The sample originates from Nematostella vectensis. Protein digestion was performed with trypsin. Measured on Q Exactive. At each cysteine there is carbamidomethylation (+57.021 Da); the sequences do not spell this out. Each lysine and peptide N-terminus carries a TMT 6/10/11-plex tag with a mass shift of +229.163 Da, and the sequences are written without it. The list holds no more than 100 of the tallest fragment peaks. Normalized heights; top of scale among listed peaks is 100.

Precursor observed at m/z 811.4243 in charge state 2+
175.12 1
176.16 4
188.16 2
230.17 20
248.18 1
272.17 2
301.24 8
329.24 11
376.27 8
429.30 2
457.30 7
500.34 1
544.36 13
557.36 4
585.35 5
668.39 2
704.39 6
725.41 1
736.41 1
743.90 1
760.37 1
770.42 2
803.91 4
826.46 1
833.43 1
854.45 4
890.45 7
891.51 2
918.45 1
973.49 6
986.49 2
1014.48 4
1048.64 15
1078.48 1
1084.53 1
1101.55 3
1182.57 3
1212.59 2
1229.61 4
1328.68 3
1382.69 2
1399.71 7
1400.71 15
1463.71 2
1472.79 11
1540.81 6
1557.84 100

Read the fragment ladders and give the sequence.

The precursor at m/z 811.4243 with charge 2+ has a neutral mass of 1620.834 Da.

y series read C-terminus first; origin at water plus a proton (19.018):
y1 376.27: +357.25 = K(+229.16)
y3 544.36: +168.09 = a gap that could be A + P
y4 704.39: +160.03 = C(+57.02)
y5 833.43: +129.04 = E
y6 890.45: +57.02 = G
Remaining mass between the last y ion and MH+: 731.39 = a stretch that the mass alone does not identify

b fragments, read from the N-terminus, starting with one proton (1.007):
b1 329.24: +328.23 = V with the terminal +229.16
b2 457.30: +128.06 = Q
b3 585.35: +128.05 = Q
b? 918.45: +333.10 = a gap that could be M(+15.99) + W
b? 1078.48: +160.03 = C(+57.02)
From the last b ion up to MH+ less water: 525.35 = a stretch that the mass alone does not identify

Joining the ladders at b 585.35 and y 890.45: 147.05 = M(+15.99)

Together the steps give VQQM[+15.9949]GEC<gap 168.09>K, with each open stretch written as its mass.

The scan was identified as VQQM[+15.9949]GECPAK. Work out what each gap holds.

- PA: calculated 168.090, observed 168.09
Whole peptide: calculated 1620.837 Da, measured 1620.834.

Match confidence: 0.99
Peak assignments: 230.17 -> intact tag | 301.24 -> a1 | 329.24 -> b1 | 376.27 -> y1 | 429.30 -> a2 | 457.30 -> b2 | 544.36 -> y3 | 557.36 -> a3 | 585.35 -> b3 | 668.39 -> b4-CH4SO | 704.39 -> y4 | 725.41 -> b5-CH4SO | 833.43 -> y5 | 854.45 -> b6-CH4SO | 890.45 -> y6 | 918.45 -> b6 | 973.49 -> y7-CH4SO | 1014.48 -> b7-CH4SO | 1078.48 -> b7 | 1101.55 -> y8-CH4SO | 1182.57 -> b9-CH4SO | 1229.61 -> y9-CH4SO